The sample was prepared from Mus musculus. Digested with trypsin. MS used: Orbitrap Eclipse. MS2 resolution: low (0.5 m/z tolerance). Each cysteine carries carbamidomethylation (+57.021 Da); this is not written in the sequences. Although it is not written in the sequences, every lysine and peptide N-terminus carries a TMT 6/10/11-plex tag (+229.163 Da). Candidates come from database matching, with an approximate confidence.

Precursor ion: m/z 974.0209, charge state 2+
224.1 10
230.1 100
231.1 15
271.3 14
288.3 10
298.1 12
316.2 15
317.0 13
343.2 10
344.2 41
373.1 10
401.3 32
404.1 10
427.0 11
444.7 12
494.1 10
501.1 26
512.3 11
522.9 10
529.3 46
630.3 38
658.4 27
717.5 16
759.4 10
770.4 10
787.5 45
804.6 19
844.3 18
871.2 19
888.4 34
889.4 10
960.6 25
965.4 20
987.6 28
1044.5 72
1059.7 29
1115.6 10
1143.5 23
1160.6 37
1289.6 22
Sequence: NGQEETVGVSSTQLIR [98%]
Modified residues: only the fixed ones
Monoisotopic mass: 1946.0272 Da
Share of listed intensity explained: 69%
Backbone bonds with an ion: 10 of 15
Precursor neutral mass: 1946.027 Da
Ions assigned: 288.3 = y2 | 630.3 = y5 | 717.5 = y6 | 804.6 = y7 | 960.6 = y9 | 1059.7 = y10 | 1160.6 = y11 | 1289.6 = y12 | 344.2 = b1 | 658.4 = b4 | 787.5 = b5 | 888.4 = b6 | 987.6 = b7 | 1044.5 = b8 | 1143.5 = b9 | 770.4 = b5-NH3 | 316.2 = a1 | 373.1 = a2 | 759.4 = a5 | 1115.6 = a9 | 401.3 = y3 or b2 | 512.3 = b3-NH3 or y4-NH3 | 529.3 = b3 or y4 | 965.4 = p-H2O^2 | 889.4 = b6+i